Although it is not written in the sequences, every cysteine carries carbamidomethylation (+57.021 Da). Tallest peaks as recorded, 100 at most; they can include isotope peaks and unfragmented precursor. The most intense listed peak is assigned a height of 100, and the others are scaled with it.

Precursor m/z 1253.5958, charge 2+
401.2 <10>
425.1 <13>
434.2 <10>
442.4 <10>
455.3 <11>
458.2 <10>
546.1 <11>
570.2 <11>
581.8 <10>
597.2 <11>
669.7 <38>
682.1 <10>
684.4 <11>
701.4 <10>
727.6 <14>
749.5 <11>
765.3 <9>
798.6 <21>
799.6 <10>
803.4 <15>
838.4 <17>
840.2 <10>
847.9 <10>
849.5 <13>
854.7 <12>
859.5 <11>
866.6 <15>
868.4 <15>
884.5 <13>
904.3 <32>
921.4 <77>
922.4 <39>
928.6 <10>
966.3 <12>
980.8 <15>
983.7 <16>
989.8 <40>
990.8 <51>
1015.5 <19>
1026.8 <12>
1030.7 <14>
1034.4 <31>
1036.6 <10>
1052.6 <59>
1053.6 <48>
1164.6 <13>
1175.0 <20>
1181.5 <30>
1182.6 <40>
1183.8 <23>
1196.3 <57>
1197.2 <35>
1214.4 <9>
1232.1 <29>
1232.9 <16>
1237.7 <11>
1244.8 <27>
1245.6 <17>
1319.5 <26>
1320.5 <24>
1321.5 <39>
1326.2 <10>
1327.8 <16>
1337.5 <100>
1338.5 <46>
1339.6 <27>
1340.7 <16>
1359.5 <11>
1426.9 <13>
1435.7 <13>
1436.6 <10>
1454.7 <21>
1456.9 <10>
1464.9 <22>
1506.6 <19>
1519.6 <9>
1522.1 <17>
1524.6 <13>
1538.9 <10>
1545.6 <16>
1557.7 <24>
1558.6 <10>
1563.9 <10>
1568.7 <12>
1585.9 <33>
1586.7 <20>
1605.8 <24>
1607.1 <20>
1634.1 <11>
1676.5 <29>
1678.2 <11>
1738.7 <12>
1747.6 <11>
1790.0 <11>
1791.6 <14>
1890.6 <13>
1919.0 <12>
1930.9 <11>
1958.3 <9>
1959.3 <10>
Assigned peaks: 434.2 = y3 +QMR; 921.4 = y8; 1052.6 = y9 +M; 1181.5 = y10 +E; 1337.5 = y11 +R; 669.7 = y11 2+; 989.8 = y18 2+; 1196.3 = y22 2+; 884.5 = b9; 983.7 = b10 +V; 1454.7 = b14; 1585.9 = b15 +M; 1034.4 = y9-H2O; 1506.6 = y13-NH3; 1036.6 = b11-H2O; 1568.7 = b15-NH3; 904.3 = y16 2+ or y8-NH3; 1244.8 = precursor-H2O 2+; 922.4 = y8 isotope; 1053.6 = y9 isotope; 1338.5 = y11 isotope; 1586.7 = b15 isotope
Shortlist:
- DVTPDATLAVADREMPGFGEQMR	0.90
Modifications: none
Chemical formula: C105H168N30O37S2
Calculated mass: 2505.1628 Da
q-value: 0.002
Order taken from the database: V2-D5, A6-A9, A11-D12, P16-E20, Q21-R23

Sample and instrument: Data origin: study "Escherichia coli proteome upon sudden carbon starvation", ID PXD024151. The sample under study is from Escherichia coli. Recorded for this sample: material: cells. The digestion used trypsin. How were the spectra acquired? On LTQ Orbitrap Elite, using CID. The fragment scans are low resolution (about ±0.5 m/z).